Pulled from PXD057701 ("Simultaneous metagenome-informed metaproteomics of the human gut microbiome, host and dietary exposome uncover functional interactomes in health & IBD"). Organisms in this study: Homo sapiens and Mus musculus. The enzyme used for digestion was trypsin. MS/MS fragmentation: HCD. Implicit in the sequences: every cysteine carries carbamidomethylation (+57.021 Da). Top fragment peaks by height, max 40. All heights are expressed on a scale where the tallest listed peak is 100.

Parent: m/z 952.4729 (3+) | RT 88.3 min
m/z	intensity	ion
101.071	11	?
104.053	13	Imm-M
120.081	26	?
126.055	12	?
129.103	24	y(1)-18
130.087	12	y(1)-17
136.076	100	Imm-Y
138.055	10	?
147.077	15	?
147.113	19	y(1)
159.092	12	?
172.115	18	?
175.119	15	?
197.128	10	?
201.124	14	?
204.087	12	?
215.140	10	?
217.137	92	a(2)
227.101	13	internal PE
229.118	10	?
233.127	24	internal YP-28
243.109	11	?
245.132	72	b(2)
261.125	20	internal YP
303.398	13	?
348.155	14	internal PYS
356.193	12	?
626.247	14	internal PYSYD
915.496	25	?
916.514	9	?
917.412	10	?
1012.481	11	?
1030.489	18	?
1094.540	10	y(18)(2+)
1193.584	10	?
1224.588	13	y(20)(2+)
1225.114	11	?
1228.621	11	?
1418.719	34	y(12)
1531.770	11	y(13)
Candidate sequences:
#1 MLYPYSYDYKLPENYEELNALVK: strong, 90%
Error: +6.8 ppm; From protein: Carboxypeptidase B (Cpb1, B2RS76); Termini: one end was not made by the enzyme; Stretches of unproven order: M1-L2, P4-Y5, S6-K10, P12-V22